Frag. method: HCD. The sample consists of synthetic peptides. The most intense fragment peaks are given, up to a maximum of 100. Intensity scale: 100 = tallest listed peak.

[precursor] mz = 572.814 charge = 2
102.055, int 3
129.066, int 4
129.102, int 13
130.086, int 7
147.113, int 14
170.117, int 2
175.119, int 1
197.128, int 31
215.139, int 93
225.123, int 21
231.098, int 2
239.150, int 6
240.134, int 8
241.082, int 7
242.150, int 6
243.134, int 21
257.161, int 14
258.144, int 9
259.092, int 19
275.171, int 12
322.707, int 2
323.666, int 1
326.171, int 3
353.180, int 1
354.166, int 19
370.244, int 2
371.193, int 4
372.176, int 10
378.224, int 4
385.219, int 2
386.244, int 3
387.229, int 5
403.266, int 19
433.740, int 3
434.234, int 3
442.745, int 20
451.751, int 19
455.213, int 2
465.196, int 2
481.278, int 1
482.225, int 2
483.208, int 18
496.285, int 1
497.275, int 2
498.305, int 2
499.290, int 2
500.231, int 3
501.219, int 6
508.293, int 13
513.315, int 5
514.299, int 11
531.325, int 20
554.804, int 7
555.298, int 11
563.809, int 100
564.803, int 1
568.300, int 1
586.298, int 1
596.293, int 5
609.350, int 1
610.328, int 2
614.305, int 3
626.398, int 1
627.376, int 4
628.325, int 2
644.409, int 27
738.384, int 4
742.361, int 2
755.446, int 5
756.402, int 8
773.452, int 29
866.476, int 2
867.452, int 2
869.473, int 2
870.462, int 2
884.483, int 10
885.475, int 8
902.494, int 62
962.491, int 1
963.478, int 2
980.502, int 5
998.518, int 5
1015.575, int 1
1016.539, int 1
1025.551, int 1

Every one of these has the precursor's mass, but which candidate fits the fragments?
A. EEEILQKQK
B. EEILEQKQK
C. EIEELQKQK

Option C, EIEELQKQK.

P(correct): 99%
Interpreted peaks: 102.055 a1+; 129.102 y1-H2O+; 130.086 y1-NH3+; 147.113 y1+; 215.139 a2+; 225.123 b2-H2O+; 231.098 int(EE-CO); 241.082 int(EE-H2O); 242.150 int(LQ); 243.134 b2+; 257.161 y2-H2O+; 258.144 y2-NH3+; 259.092 int(EE); 275.171 y2+; 322.707 y5++; 353.180 int(ELQ-H2O); 354.166 b3-H2O+; 370.244 int(LQK); 371.193 int(ELQ); 372.176 b3+; 378.224 y6-H2O++; 385.219 int(QKQ); 386.244 y3-NH3+; 387.229 y6++; 403.266 y3+; 442.745 y7-H2O++; 451.751 y7++; 483.208 b4-H2O+; 498.305 int(LQKQ); 499.290 y8-H2O++; 500.231 int(EELQ); 501.219 b4+; 508.293 y8++; 513.315 y4-H2O+; 514.299 y4-NH3+; 531.325 y4+; 563.809 precursor-H2O++; 596.293 b5-H2O+; 614.305 b5+; 627.376 y5-NH3+; 644.409 y5+; 742.361 b6+; 755.446 y6-H2O+; 773.452 y6+; 870.462 b7+; 884.483 y7-H2O+; 885.475 y7-NH3+; 902.494 y7+; 980.502 b8-H2O+; 998.518 b8+; 1015.575 y8+